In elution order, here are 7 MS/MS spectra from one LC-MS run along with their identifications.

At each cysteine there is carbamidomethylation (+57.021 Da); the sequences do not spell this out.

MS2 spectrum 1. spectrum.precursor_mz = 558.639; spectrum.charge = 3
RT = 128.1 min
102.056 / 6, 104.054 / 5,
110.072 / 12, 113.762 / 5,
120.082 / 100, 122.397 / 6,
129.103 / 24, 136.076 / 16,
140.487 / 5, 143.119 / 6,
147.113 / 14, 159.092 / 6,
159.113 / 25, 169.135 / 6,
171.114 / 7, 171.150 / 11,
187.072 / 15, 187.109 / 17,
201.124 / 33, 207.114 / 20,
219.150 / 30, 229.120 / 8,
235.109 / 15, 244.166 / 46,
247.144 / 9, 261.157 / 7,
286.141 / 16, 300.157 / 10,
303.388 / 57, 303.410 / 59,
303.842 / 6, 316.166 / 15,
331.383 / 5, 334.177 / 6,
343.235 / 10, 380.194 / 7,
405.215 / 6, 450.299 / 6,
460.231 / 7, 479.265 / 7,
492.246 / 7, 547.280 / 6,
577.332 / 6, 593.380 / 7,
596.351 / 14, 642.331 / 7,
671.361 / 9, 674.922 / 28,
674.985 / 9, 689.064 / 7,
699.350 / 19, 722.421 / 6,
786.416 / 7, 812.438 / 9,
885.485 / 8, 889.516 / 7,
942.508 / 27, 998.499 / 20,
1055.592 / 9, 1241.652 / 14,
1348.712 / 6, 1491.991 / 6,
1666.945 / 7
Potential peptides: {"VSFVGELGYELHVPK": "99%"}
Stretches of unproven order: V1-S2, G5-E6, L11-H12
Marked peaks: {"147.11": "y1", "244.17": "y2", "343.24": "y3", "593.38": "y5", "722.42": "y6", "885.49": "y7", "942.51": "y8", "1055.59": "y9", "1241.65": "y11", "187.11": "b2", "334.18": "b3", "129.10": "y1-H2O", "316.17": "b3-H2O", "159.11": "a2", "286.14": "int VGE", "300.16": "int GEL", "380.19": "int ELH", "479.27": "int ELHV", "102.06": "Imm-E", "110.07": "Imm-H", "120.08": "Imm-F", "136.08": "Imm-Y"}

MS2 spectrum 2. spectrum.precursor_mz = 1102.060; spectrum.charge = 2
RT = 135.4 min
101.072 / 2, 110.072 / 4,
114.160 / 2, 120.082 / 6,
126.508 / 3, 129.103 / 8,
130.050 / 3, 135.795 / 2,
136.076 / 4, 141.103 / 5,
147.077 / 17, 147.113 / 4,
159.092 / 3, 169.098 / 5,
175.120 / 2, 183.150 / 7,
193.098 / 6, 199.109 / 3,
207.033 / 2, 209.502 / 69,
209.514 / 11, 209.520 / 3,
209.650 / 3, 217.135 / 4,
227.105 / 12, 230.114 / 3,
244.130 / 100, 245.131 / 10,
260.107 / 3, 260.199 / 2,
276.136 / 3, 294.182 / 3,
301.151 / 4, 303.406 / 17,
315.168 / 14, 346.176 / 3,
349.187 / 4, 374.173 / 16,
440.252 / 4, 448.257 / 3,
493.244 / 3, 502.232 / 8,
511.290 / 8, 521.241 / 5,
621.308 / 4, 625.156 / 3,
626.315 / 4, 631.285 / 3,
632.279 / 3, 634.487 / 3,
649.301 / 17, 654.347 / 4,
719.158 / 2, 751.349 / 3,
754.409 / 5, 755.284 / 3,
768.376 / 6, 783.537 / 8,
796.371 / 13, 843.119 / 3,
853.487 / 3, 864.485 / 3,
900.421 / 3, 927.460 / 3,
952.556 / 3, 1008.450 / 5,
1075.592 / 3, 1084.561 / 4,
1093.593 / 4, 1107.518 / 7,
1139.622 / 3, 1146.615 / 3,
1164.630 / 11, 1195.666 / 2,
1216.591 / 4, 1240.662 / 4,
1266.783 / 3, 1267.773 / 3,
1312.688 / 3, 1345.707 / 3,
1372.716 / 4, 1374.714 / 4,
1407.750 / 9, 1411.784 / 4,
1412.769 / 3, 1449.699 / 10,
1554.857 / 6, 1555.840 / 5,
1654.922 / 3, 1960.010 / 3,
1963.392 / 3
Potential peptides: {"FPEFQFPDVKVDPITQAPQ": "99%"}
Stretches of unproven order: F1-P2, P7-D8, K10-D12, P13-Q16
Marked peaks: {"147.08": "y1", "244.13": "y2", "315.17": "y3", "754.41": "y7", "1195.67": "y11", "1407.75": "y13", "245.13": "b2", "374.17": "b3", "521.24": "b4", "649.30": "b5", "796.37": "b6", "1008.45": "b8", "1107.52": "b9", "1449.70": "b12", "1960.01": "b17", "130.05": "y1-NH3", "227.11": "y2-NH3", "631.29": "b5-H2O", "632.28": "b5-NH3", "217.14": "a2", "346.18": "a3", "493.24": "a4", "621.31": "a5", "768.38": "a6", "141.10": "int AP-CO", "169.10": "int AP", "230.11": "int TQ", "276.14": "int FQ", "301.15": "int TQA", "440.25": "int PDVK", "502.23": "int PEFQ", "511.29": "int PITQA", "654.35": "int PDVKVD", "101.07": "Imm-Q", "120.08": "Imm-F"}

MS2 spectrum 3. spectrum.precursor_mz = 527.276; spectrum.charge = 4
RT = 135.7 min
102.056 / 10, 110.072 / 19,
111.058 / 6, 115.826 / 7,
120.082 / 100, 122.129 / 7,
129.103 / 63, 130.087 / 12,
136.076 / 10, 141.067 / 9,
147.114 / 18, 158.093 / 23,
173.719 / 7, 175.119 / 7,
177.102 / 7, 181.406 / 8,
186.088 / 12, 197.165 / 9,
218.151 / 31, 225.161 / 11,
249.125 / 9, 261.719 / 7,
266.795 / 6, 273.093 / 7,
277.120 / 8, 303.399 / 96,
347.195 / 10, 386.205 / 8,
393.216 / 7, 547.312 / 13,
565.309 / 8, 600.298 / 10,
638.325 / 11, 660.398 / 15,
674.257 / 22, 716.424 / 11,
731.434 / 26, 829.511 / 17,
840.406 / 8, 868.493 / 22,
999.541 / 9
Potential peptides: {"NALKEAGFEFMHALSIEAK": "99%"}
Stretches of unproven order: N1-A2, L3-K4, E5-F8, E9-F10, S15-I16
Marked peaks: {"147.11": "y1", "218.15": "y2", "347.20": "y3", "547.31": "y5", "660.40": "y6", "731.43": "y7", "868.49": "y8", "999.54": "y9", "638.33": "y11^2", "840.41": "y15^2", "186.09": "b2", "129.10": "y1-H2O", "130.09": "y1-NH3", "158.09": "a2", "249.13": "int FE-CO", "277.12": "int FE", "386.21": "int KEAG", "102.06": "Imm-E", "110.07": "Imm-H", "120.08": "Imm-F"}

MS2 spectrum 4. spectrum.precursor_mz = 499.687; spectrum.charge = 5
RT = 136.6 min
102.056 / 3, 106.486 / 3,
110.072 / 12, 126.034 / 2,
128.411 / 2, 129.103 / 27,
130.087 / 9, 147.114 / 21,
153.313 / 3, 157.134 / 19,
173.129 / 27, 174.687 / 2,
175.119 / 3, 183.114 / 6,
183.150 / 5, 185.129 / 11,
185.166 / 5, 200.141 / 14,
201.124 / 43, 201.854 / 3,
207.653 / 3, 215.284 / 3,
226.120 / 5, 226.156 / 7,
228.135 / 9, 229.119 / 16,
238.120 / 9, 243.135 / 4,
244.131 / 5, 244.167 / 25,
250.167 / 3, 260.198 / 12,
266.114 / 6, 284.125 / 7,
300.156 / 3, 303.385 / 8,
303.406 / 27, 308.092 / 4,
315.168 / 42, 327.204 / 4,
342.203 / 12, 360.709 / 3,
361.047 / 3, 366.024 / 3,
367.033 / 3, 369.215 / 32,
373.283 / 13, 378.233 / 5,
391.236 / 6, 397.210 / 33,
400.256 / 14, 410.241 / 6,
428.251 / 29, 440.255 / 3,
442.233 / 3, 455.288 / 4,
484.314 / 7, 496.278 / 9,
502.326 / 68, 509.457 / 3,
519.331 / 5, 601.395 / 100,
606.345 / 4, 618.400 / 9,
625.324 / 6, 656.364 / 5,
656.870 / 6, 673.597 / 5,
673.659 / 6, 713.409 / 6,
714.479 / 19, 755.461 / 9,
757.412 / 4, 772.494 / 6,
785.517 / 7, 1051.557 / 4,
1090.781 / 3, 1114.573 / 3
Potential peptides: {"TVNLVDLADKLTVEEVHVKFPK": "99%"}
Stretches of unproven order: T1-V2, V5-K10, V13-V16
Marked peaks: {"147.11": "y1", "244.17": "y2", "391.24": "y3", "519.33": "y4", "618.40": "y5", "755.46": "y6", "378.23": "y6^2", "606.35": "y10^2", "656.87": "y11^2", "713.41": "y12^2", "201.12": "b2", "315.17": "b3", "428.25": "b4", "129.10": "y1-H2O", "130.09": "y1-NH3", "226.16": "y2-H2O", "183.11": "b2-H2O", "410.24": "b4-H2O", "625.32": "b6-NH3", "173.13": "a2", "400.26": "a4", "496.28": "precursor-NH3^5", "300.16": "int DLA", "327.20": "int VNL", "442.23": "int NLVD", "102.06": "Imm-E", "110.07": "Imm-H"}

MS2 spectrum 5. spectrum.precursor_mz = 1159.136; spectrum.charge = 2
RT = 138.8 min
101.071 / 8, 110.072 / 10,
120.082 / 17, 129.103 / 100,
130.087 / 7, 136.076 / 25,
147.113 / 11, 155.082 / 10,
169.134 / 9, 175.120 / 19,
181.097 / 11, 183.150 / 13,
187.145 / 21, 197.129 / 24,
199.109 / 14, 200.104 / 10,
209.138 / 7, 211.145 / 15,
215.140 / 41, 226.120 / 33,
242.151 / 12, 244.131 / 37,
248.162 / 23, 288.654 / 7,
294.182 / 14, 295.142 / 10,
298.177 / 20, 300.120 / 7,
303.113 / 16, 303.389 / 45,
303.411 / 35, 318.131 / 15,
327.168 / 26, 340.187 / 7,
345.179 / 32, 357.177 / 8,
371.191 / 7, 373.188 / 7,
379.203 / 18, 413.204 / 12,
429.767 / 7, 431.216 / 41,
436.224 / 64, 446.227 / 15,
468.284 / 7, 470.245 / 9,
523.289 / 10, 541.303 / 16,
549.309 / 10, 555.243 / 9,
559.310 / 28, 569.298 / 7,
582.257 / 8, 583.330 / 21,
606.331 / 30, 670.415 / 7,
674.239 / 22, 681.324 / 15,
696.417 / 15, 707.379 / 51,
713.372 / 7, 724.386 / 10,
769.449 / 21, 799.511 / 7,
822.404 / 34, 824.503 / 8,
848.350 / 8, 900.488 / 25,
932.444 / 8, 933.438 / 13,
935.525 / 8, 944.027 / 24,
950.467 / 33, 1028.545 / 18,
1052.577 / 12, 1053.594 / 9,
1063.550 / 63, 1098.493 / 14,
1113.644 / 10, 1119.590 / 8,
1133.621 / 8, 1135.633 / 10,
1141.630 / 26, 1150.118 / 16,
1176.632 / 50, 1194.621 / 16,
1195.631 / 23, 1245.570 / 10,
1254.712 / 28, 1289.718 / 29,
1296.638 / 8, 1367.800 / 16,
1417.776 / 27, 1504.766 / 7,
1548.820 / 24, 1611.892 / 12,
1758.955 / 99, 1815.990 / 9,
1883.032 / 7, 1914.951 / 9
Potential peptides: {"ITTDKPLMQLIIQDTGIGMTK": "99%"}
Stretches of unproven order: I1-T2, T3-D4, P6-L7
Marked peaks: {"147.11": "y1", "248.16": "y2", "379.20": "y3", "436.22": "y4", "549.31": "y5", "606.33": "y6", "707.38": "y7", "822.40": "y8", "950.47": "y9", "1063.55": "y10", "1176.63": "y11", "1289.72": "y12", "1417.78": "y13", "1548.82": "y14", "1758.96": "y16", "944.03": "y17^2", "215.14": "b2", "431.22": "b4", "559.31": "b5", "769.45": "b7", "900.49": "b8", "1028.55": "b9", "1141.63": "b10", "1254.71": "b11", "1367.80": "b12", "129.10": "y1-H2O", "130.09": "y1-NH3", "933.44": "y9-NH3", "935.53": "y17-NH3^2", "197.13": "b2-H2O", "298.18": "b3-H2O", "413.20": "b4-H2O", "541.30": "b5-H2O", "187.15": "a2", "1113.64": "a10", "1150.12": "precursor-H2O^2", "183.15": "int PL-CO", "211.15": "int PL", "242.15": "int QL", "244.13": "int DK", "300.12": "int TTD-H2O", "318.13": "int TTD", "327.17": "int TDK-H2O", "345.18": "int TDK", "357.18": "int IQD", "446.23": "int TTDK", "470.25": "int PLMQ", "583.33": "int PLMQL", "696.42": "int PLMQLI", "101.07": "Imm-Q"}

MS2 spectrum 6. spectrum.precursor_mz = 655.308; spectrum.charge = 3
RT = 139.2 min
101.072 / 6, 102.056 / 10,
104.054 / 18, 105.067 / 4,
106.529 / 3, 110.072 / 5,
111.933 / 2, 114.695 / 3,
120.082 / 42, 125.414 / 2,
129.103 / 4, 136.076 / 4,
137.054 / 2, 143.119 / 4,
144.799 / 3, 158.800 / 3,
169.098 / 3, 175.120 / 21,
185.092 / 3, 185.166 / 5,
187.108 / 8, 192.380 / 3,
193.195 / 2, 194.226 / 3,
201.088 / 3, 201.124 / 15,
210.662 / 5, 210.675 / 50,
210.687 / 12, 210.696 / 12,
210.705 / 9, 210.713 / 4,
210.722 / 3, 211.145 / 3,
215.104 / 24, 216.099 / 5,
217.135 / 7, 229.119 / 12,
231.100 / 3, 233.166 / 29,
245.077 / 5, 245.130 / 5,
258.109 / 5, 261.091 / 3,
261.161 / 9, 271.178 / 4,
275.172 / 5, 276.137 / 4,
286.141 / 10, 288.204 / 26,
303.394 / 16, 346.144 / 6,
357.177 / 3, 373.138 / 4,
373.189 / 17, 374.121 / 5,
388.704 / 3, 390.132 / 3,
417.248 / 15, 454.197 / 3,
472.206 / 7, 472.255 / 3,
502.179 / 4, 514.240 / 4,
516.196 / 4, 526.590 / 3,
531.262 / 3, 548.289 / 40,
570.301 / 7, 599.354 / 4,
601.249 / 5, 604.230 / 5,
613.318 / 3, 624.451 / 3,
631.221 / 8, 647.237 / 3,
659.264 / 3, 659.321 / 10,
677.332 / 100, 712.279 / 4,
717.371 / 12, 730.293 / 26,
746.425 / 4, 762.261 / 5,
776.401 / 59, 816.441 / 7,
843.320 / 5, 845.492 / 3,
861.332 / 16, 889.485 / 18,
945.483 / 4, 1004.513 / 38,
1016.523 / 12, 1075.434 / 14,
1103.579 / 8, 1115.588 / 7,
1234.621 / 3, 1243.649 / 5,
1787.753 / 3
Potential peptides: {"VDAADEEMVDLVEMEIR": "99%"}
Stretches of unproven order: V1-D2
Marked peaks: {"175.12": "y1", "288.20": "y2", "417.25": "y3", "548.29": "y4", "677.33": "y5", "776.40": "y6", "388.70": "y6^2", "889.49": "y7", "1004.51": "y8", "1103.58": "y9", "1234.62": "y10", "215.10": "b2", "286.14": "b3", "357.18": "b4", "472.21": "b5", "601.25": "b6", "730.29": "b7", "861.33": "b8", "1075.43": "b10", "271.18": "y2-NH3", "531.26": "y4-NH3", "659.32": "y5-H2O", "454.20": "b5-H2O", "712.28": "b7-H2O", "843.32": "b8-H2O", "187.11": "a2", "201.12": "int DL-CO", "229.12": "int DL", "245.08": "int DE", "258.11": "int DAA", "261.09": "int EM", "346.14": "int MVD", "373.14": "int DAAD", "374.12": "int DEE", "390.13": "int EEM", "102.06": "Imm-E", "104.05": "Imm-M"}

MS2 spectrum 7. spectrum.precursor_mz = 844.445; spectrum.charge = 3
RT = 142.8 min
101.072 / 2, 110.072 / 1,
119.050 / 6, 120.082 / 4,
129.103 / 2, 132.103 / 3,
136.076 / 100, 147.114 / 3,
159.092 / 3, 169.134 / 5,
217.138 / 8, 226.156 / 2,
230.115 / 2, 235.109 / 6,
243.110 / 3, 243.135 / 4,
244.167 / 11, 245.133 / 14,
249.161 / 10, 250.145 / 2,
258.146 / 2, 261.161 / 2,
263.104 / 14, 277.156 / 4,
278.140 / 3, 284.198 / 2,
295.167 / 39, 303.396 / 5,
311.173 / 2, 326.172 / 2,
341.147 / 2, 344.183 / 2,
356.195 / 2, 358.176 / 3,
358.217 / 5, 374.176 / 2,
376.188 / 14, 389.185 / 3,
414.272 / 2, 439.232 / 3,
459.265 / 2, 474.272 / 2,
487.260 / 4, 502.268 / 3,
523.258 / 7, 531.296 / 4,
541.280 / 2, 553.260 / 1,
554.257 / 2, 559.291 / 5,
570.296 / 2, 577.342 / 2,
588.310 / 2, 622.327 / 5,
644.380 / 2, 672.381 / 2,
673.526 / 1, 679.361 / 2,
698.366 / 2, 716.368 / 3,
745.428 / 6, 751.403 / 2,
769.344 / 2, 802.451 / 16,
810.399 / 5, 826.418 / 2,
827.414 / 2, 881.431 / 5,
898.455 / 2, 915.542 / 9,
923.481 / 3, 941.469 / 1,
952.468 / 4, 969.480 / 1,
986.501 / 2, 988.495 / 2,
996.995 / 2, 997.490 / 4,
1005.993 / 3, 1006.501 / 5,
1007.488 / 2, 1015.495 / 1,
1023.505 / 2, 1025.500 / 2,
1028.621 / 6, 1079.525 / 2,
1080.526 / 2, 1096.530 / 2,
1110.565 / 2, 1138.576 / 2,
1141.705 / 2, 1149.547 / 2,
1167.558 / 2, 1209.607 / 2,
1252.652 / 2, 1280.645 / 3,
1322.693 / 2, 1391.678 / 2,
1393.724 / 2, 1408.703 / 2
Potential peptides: {"LMLETQQAANTLMAHAAASGLLYL": "99%"}
Stretches of unproven order: Q7-A9, N10-H15, A18-G20
Marked peaks: {"132.10": "y1", "295.17": "y2", "1209.61": "y23^2", "245.13": "b2", "358.22": "b3", "487.26": "b4", "588.31": "b5", "716.37": "b6", "986.50": "b9", "827.41": "b15^2", "898.46": "b17^2", "1005.99": "b20^2", "277.16": "y2-H2O", "570.30": "b5-H2O", "826.42": "b7-H2O", "969.48": "b9-NH3", "997.00": "b20-H2O^2", "997.49": "b20-NH3^2", "1110.57": "b22-NH3^2", "217.14": "a2", "459.27": "a4", "230.12": "int TQ", "243.14": "int LE", "258.15": "int SGL", "284.20": "int GLL", "326.17": "int LET-H2O", "344.18": "int LET", "358.18": "int TQQ", "374.18": "int MLE", "101.07": "Imm-Q", "110.07": "Imm-H", "136.08": "Imm-Y", "1006.50": "b20^2 isotope"}

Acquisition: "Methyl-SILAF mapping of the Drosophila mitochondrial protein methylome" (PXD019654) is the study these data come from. Source species: Drosophila melanogaster. Proteins were proteolysed with trypsin. The fragments were produced by HCD.